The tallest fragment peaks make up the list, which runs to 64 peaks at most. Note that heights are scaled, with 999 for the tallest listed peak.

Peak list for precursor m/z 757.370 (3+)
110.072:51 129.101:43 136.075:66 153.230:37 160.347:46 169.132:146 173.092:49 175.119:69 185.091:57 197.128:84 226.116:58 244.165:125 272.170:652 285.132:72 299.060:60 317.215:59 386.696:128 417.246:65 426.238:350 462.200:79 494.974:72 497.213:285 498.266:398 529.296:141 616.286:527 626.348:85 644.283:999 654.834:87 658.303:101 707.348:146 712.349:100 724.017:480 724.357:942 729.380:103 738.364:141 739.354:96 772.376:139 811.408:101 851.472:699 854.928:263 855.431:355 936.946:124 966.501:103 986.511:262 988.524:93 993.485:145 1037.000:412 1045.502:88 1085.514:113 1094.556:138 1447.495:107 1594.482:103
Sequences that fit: {"VPSGGYSSINNVQDPQKPEPR selected as M+1": "medium", "VPSGGYSSINN(deam)VQDPQKPEPR": "very low", "VPSGGYSSIN(deam)NVQDPQKPEPR": "very low"}
Protein: Endoplasmic reticulum mannosyl-oligosaccharide 1,2-alpha-mannosidase (MAN1B1, Q9UKM7)
Observed mass: 2269.088 Da (M+1 peak)
Peak labels (top candidate):
110.072 51 unknown
129.101 43 unknown
136.075 66 imm Y
153.230 37 unknown
160.347 46 unknown
169.132 146 a2
173.092 49 unknown
175.119 69 y1
185.091 57 unknown
197.128 84 b2
226.116 58 unknown
244.165 125 unknown
272.170 652 y2
285.132 72 unknown
299.060 60 unknown
317.215 59 unknown
386.696 128 unknown
417.246 65 unknown
426.238 350 y7++
462.200 79 int. PSGGY
494.974 72 unknown
497.213 285 unknown
498.266 398 y4
529.296 141 unknown
616.286 527 unknown
626.348 85 unknown
644.283 999 unknown
654.834 87 unknown
658.303 101 unknown
707.348 146 unknown
712.349 100 unknown
724.017 480 y20+++
724.357 942 y20+++ isotope
729.380 103 unknown
738.364 141 unknown
739.354 96 unknown
772.376 139 unknown
811.408 101 y14++
851.472 699 y7
854.928 263 y15++
855.431 355 y15++ isotope
936.946 124 unknown
966.501 103 y8
986.511 262 unknown
988.524 93 unknown
993.485 145 y18++
1037.000 412 y19++
1045.502 88 unknown
1085.514 113 y20++
1094.556 138 y9
1447.495 107 unknown
1594.482 103 unknown

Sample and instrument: Organism: Homo sapiens. The digestion used trypsin. For these spectra the fragmentation method was HCD.